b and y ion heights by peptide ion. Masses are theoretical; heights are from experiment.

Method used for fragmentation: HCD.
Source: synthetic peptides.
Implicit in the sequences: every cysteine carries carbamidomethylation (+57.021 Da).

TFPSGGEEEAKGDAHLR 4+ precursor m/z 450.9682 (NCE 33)
175.119 / 280 y1
213.135 / 110 y3++
248.653 / 180 y4++
249.123 / 180 b2
288.203 / 200 y2
289.831 / 80 y8+++
334.677 / 80 y6++
398.725 / 150 y7++
425.262 / 130 y3
434.243 / 200 y8++
437.881 / 50 y12+++
456.888 / 100 y13+++
485.899 / 60 y14+++
496.299 / 420 y4
498.765 / 100 y9++
518.250 / 70 y15+++
563.286 / 230 y10++
611.326 / 110 y5
627.807 / 90 y11++
656.318 / 240 y12++
668.347 / 1000 y6
684.829 / 480 y13++
728.345 / 710 y14++
796.442 / 340 y7
867.480 / 290 y8
996.522 / 120 y9
1125.565 / 60 y10

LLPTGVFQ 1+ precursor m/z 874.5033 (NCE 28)
147.076 / 20 y1
227.175 / 20 b2
294.145 / 140 y2
482.297 / 50 b5
551.282 / 20 y5
581.366 / 230 b6
648.335 / 1000 y6
728.434 / 80 b7
761.419 / 30 y7

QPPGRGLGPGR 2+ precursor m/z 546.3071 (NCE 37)
175.119 / 1000 y1
226.119 / 115 b2
232.140 / 229 y2
329.193 / 131 y3
386.215 / 394 y4
433.751 / 508 y9++
482.278 / 820 y10++
556.320 / 688 y6
866.495 / 377 y9
917.495 / 295 b10

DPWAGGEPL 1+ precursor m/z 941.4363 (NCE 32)
132.102 / 80 y1
213.087 / 280 b2
229.155 / 1000 y2
399.166 / 990 b3
470.203 / 740 b4
527.225 / 330 b5
584.246 / 450 b6
713.289 / 790 b7

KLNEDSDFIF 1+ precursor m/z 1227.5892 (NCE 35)
242.186 / 190 b2
279.170 / 60 y2
356.229 / 400 b3
485.272 / 380 b4
600.299 / 830 b5
687.331 / 260 b6
802.358 / 1000 b7
949.426 / 400 b8
1062.510 / 130 b9

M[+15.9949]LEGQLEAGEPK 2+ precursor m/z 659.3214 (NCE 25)
147.113 / 10 y1
244.166 / 570 y2
261.127 / 630 b2
373.208 / 50 y3
390.169 / 550 b3
430.230 / 150 y4
447.191 / 50 b4
501.267 / 270 y5
529.262 / 40 y10++
575.249 / 110 b5
585.804 / 30 y11++
630.309 / 310 y6
688.333 / 90 b6
743.393 / 350 y7
817.376 / 80 b7
871.452 / 120 y8
888.413 / 50 b8
928.473 / 970 y9
945.435 / 40 b9
1057.516 / 1000 y10
1074.477 / 210 b10
1170.600 / 100 y11

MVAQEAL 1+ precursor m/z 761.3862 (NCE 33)
132.102 / 204 y1
203.139 / 140 y2
231.116 / 1000 b2
302.153 / 409 b3
332.182 / 97 y3
430.212 / 215 b4
460.240 / 43 y4
559.254 / 258 b5
630.292 / 54 b6